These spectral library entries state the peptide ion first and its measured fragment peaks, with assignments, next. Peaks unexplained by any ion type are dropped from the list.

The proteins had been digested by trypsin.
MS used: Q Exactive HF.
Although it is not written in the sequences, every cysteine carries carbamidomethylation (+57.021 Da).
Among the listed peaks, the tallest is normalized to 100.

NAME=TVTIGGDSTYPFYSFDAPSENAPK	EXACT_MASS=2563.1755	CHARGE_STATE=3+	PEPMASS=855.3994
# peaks
m/z 187.144 y 18 assignment internal-TI-CO;
m/z 201.123 y 35 assignment b2+;
m/z 207.112 y 22 assignment internal-SF-CO;
m/z 215.139 y 11 assignment internal-TI;
m/z 217.133 y 41 assignment internal-PF-CO;
m/z 226.155 y 5 assignment y2-H2O+;
m/z 235.108 y 14 assignment internal-SF;
m/z 244.164 y 33 assignment y2+;
m/z 245.128 y 38 assignment internal-PF;
m/z 251.102 y 5 assignment internal-YS;
m/z 263.101 y 10 assignment internal-FD;
m/z 283.140 y 5 assignment internal-NAP;
m/z 284.160 y 31 assignment b3-H2O+;
m/z 302.171 y 28 assignment b3+;
m/z 315.202 y 10 assignment y3+;
m/z 350.133 y 14 assignment internal-SFD;
m/z 371.688 y 16 assignment y7++;
m/z 397.243 y 10 assignment b4-H2O+;
m/z 408.191 y 17 assignment internal-YPF;
m/z 428.176 y 14 assignment internal-PSEN;
m/z 429.243 y 16 assignment y4+;
m/z 495.222 y 12 assignment internal-PFYS;
m/z 499.213 y 34 assignment internal-PSENA;
m/z 500.222 y 9 assignment internal-PSENA isotope;
m/z 596.262 y 9 assignment internal-PSENAP;
m/z 645.322 y 15 assignment y6+;
m/z 725.348 y 12 assignment y7-NH3+;
m/z 742.371 y 100 assignment y7+;
m/z 757.312 y 15 assignment internal-PFYSFD;
m/z 796.381 y 17 assignment y8-NH3+;
m/z 813.408 y 51 assignment y8+;
m/z 928.435 y 47 assignment y9+;
m/z 977.454 y 15 assignment b10-H2O+;
m/z 1075.500 y 21 assignment y10+;
m/z 1162.536 y 31 assignment y11+;
m/z 1325.597 y 14 assignment y12+;
m/z 1569.708 y 9 assignment y14+
$$$$
Probability correct: 99%